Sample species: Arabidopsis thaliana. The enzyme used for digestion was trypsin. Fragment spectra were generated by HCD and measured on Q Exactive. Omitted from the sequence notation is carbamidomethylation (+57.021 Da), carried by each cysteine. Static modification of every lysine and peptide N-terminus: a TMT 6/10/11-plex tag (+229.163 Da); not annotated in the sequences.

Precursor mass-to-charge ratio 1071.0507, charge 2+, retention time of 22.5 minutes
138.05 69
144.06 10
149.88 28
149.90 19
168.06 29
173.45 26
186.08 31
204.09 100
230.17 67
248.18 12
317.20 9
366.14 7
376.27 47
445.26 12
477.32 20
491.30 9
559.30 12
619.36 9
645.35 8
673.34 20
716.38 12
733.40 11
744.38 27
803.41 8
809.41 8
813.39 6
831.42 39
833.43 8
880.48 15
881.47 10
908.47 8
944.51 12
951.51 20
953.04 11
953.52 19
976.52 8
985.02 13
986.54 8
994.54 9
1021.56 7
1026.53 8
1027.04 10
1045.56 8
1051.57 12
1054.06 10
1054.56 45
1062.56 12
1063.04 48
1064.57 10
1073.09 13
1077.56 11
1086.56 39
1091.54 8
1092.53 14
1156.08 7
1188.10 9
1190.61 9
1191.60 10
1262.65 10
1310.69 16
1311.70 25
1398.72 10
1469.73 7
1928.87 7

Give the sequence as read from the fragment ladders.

A precursor at m/z 1071.0507 with charge 2+ means a neutral mass of 2140.087 Da.

y series read C-terminus first; origin at water plus a proton (19.018):
y1 376.27: +357.25 = K(+229.16)
y2 491.30: +115.03 = D
y3 619.36: +128.06 = Q
y4 733.40: +114.04 = N
y5 880.48: +147.08 = F
y6 951.51: +71.03 = A
y? 1310.69: +359.18 = an unread stretch
Subtract the last y ion from the whole peptide (MH+): 830.40 = an unread stretch

b series from the N-terminal end, starting value H+ (1.007):
b1 317.20: +316.19 = S with the terminal +229.16
b2 445.26: +128.06 = Q
b3 559.30: +114.04 = N
b4 673.34: +114.04 = N
b5 744.38: +71.04 = A
b6 831.42: +87.04 = S
b8 1091.54: +260.12 = a gap, perhaps L/I + M(+15.99), or P + Y
b9 1190.61: +99.07 = V

These singly charged ions give only part of the sequence: SQNNAS(260.12 Da)VAFNQDK.

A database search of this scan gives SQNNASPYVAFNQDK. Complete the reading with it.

260.12 Da is PY, whose residues add up to 260.116.
Whole peptide: calculated 2140.095 Da, measured 2140.087.

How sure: very high, 99%
Annotated peaks: 230.17 is tag ion; 376.27 is y1; 831.42 is b6; 744.38 is b5; 1311.70 is y9 iso1; 673.34 is b4; 951.51 is y6; 1310.69 is y9; 880.48 is y5; 716.38 is y4-NH3; 559.30 is b3; 445.26 is b2; 1062.56 is prec-NH3^2+; 733.40 is y4; 1191.60 is b9 iso1; 491.30 is y2; 1190.61 is b9; 317.20 is b1; 619.36 is y3; 1091.54 is b8; 645.35 is a4; 813.39 is b6-H2O